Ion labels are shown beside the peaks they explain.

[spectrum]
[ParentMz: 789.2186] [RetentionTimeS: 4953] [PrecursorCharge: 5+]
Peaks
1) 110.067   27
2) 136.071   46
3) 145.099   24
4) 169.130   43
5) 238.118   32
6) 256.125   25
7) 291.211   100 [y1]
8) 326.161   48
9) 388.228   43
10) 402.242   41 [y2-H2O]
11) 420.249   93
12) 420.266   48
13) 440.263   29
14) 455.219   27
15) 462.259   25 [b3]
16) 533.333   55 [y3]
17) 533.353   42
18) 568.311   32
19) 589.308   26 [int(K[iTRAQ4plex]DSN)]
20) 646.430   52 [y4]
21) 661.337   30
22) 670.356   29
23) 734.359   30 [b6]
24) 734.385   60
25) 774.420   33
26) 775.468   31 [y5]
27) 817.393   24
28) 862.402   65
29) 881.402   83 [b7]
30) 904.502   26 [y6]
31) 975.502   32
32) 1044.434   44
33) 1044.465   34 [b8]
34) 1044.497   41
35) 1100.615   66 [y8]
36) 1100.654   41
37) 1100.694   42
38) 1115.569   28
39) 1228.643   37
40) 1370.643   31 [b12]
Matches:
#1 [iTRAQ4plex]-LGM[Oxidation]GTNM[Oxidation]YPSAALLGTDK[iTRAQ4plex]DSNIASIPVEELIEK[iTRAQ4plex], 90%
PTMs: an iTRAQ 4-plex tag on the N-terminus, oxidation on M3, oxidation on M7, an iTRAQ 4-plex tag on K18 and an iTRAQ 4-plex tag on K33
Chemical formula: C163[13C]9H285N40[15N]3O57S2
Calculated monoisotopic mass: 3941.0379 Da
Precursor mass error: +4.7 ppm
Share of listed intensity explained: 36%
Residues the ladder does not order: L1-M3, G4-N6, P9-A12, L13-I25, P26-V27, I31-E32

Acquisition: Taxonomy: Arabidopsis thaliana. The study searched for proteins downstream of the ubiquitin-conjugating enzyme PHO2 in Arabidopsis roots. It used iTRAQ-labelled quantitative membrane proteomics, comparing wild type and the pho2 mutant under two phosphate growth conditions, with SCX-fractionated replicate sets. Root membrane proteins were digested with trypsin, labelled with iTRAQ 4-plex and fractionated by SCX. LC-MS/MS ran on a Waters Q-TOF Premier (replicate 1) or an AB SCIEX TripleTOF 5600 (replicates 2 and 3). Recorded for this sample: material: root; fraction: SCX fraction 48. Peptides were generated by digestion with trypsin. The mass spectrometer was TripleTOF 5600.